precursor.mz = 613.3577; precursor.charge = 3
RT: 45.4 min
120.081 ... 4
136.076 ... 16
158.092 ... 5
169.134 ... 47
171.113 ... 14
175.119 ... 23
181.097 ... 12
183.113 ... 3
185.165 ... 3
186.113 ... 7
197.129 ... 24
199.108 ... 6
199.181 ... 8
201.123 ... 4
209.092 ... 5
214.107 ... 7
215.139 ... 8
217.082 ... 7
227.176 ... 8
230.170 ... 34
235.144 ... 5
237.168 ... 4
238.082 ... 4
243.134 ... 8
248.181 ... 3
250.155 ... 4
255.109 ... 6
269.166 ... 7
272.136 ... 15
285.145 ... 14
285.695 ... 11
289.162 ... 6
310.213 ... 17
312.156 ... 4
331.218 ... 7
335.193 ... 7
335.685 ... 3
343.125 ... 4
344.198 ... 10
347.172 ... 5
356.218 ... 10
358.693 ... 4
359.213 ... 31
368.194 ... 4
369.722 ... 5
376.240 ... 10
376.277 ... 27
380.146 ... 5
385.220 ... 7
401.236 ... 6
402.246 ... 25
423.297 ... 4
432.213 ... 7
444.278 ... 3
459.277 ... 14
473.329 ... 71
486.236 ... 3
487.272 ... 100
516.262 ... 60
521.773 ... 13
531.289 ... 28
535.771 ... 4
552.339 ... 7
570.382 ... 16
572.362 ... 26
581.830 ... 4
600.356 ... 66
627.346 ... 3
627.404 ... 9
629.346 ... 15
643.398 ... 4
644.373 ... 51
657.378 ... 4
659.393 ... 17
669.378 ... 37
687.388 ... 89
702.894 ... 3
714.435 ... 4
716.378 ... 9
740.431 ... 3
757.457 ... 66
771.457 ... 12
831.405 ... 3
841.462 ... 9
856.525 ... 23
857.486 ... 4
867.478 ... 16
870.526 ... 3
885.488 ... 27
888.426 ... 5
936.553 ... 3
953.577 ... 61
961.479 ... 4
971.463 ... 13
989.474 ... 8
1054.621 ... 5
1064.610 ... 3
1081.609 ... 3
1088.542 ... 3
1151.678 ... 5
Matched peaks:
175.119,y(1)
289.162,y(2)
402.246,y(3)
531.289,y(4)
644.373,y(5)
757.457,y(6)
856.525,y(7)
953.577,y(8)
1054.621,y(9)
1151.678,y(10)
740.431,y(13)²⁺
359.213,b(1)
487.272,b(2)
600.356,b(3)
687.388,b(4)
885.488,b(6)
1081.609,b(8)
158.092,y(1)-NH3
272.136,y(2)-NH3
385.220,y(3)-NH3
627.346,y(5)-NH3
936.553,y(8)-NH3
669.378,b(4)-H2O
867.478,b(6)-H2O
331.218,a(1)
459.277,a(2)
572.362,a(3)
659.393,a(4)
169.134,internal PV-CO
171.113,internal PT-CO
181.097,internal PT-H2O
183.113,internal LS-H2O
197.129,internal PV
199.108,internal PT
199.181,internal LL-CO
201.123,internal LS
215.139,internal LE-CO
227.176,internal LL
243.134,internal LE
310.213,internal PVL
356.218,internal LLE
423.297,internal PVLL
552.339,internal PVLLE
230.170,cleaved tag
Plausible peptides:
1. [+229.1629]-EQLSPTPVLLEINR 99%
Modified residues: a TMT 6/10/11-plex tag on the N-terminus; Monoisotopic mass: 1837.0512 Da; Error: +0.0 ppm; Intensity explained: 66%; Backbone bonds with an ion: 13 of 13; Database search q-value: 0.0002; Measured neutral mass: 1837.051 Da; Residues the ladder does not order: none

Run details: The sample was obtained from Rattus norvegicus. Conditions of this sample: material: whole brain. The proteins underwent trypsin digestion. The mass spectrometer used was Orbitrap Fusion, with HCD as the fragmentation method.